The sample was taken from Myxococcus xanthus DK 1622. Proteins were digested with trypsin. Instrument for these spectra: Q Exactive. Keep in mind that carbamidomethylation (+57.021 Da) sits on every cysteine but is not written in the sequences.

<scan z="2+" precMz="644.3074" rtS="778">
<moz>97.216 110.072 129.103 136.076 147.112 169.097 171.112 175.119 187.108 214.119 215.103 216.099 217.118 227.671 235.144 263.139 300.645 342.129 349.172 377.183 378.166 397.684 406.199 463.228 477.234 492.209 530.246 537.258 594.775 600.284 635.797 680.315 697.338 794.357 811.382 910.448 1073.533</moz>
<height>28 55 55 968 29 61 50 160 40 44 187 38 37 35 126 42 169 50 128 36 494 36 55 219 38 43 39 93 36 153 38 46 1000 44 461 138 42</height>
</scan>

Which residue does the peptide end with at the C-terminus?
That is arginine (R).

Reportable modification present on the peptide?
No, there is none to report.

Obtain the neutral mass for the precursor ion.
Computed: 1286.600 Da. Method: (m/z − 1.00728) × 2.

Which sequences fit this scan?
VDYVNPHGSGSR - 99%

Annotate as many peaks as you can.
immonium H = 110.072; immonium Y = 136.076; y1 = 175.119; a2 = 187.108; int(VN) = 214.119; b2 = 215.103; int(YV-CO) = 235.144; int(YV) = 263.139; y6 2+ = 300.645; y7 2+ = 349.172; int(YVN) = 377.183; b3 = 378.166; y8-NH3 2+ = 397.684; y5 = 463.228; b4 = 477.234; int(DYVN) = 492.209; y10 2+ = 537.258; y11 2+ = 594.775; y6 = 600.284; p-NH3 2+ = 635.797; y7-NH3 = 680.315; y7 = 697.338; y8-NH3 = 794.357; y8 = 811.382; y9 = 910.448

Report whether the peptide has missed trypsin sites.
Missed sites: 0.